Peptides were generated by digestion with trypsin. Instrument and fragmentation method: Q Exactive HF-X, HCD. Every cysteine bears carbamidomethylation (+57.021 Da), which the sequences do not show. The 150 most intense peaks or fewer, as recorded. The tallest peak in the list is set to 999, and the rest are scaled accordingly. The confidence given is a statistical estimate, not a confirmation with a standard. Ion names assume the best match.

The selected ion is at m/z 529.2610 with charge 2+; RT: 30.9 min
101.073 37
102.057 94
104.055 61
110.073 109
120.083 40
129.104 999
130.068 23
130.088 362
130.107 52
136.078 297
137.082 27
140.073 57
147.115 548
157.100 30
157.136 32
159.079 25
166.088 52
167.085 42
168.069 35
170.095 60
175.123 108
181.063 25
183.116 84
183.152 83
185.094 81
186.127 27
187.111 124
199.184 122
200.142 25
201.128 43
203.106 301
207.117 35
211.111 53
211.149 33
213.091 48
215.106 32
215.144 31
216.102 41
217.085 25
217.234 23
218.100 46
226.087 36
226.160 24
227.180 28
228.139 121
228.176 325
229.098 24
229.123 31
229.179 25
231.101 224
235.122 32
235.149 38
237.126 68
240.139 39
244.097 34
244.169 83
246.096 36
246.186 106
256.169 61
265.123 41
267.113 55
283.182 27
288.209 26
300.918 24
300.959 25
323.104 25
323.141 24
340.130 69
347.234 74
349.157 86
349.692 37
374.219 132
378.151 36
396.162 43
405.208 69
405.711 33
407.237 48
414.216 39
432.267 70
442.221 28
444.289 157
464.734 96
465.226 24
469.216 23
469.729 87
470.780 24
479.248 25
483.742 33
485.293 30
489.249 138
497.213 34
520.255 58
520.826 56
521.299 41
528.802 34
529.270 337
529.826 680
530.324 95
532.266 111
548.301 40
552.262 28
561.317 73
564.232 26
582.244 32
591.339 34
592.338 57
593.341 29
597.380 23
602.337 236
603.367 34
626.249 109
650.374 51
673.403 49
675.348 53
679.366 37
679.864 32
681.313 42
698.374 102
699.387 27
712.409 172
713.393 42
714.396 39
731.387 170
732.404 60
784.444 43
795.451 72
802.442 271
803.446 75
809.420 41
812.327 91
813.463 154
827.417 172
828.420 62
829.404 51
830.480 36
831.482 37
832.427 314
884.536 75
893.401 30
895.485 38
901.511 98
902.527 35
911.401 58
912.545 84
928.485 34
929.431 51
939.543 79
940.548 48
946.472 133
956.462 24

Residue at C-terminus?
That is lysine (K).

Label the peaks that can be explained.
147.115 y(1) | 246.186 y(2) | 432.267 y(3) | 561.317 y(4) | 698.374 y(5) | 349.692 y(5)++ | 827.417 y(6) | 414.216 y(6)++ | 956.462 y(7) | 231.101 b(2) | 497.213 b(4) | 626.249 b(5) | 812.327 b(6) | 911.401 b(7) | 129.104 y(1)-H2O | 130.088 y(1)-NH3 | 228.176 y(2)-H2O | 405.208 y(6)-H2O++ | 469.729 y(7)-H2O++ | 213.091 b(2)-H2O | 893.401 b(7)-H2O | 203.106 a(2) | 520.255 parent-H2O++ | 552.262 internal HEWV | 102.057 imm(E) | 110.073 imm(H) | 130.107 y(1)-H2O 13C | 229.179 y(2)-H2O 13C | 405.711 y(6)-H2O++ 13C | 828.420 y(6) 13C

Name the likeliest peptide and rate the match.
TEEHEWVK
ID confidence: 0.98
Alternatives: none in contention